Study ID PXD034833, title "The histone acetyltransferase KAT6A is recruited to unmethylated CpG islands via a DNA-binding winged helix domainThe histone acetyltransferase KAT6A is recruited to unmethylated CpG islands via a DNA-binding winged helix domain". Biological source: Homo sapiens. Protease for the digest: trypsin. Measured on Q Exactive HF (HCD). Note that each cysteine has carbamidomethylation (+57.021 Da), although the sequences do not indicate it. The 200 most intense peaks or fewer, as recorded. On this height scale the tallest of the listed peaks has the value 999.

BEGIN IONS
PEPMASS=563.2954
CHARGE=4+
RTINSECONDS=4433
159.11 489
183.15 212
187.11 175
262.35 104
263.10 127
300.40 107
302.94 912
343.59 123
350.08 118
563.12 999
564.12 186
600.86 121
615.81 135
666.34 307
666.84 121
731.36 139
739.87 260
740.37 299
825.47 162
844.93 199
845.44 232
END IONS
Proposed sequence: SVFDIPIFTEEFLNHSKAR
Estimated confidence: 90%
Not ruled out: none close
Mods: none; Formula: C104H156N26O30; Error: +2.0 ppm; Matched intensity: 46%; Measured neutral mass: 2249.152 Da; Residues the ladder does not order: S1-V2, F3-I5, P6-I7, E10-F12, L13-R19
Peak labels:
ion	m/z
a2	159.11
b2	187.11
int FD	263.10
y10²⁺	615.81
y11²⁺	666.34
y12-NH3²⁺	731.36
y12²⁺	739.87
y12²⁺ isotope	740.37
y7	825.47
y14²⁺	844.93
y14²⁺ isotope	845.44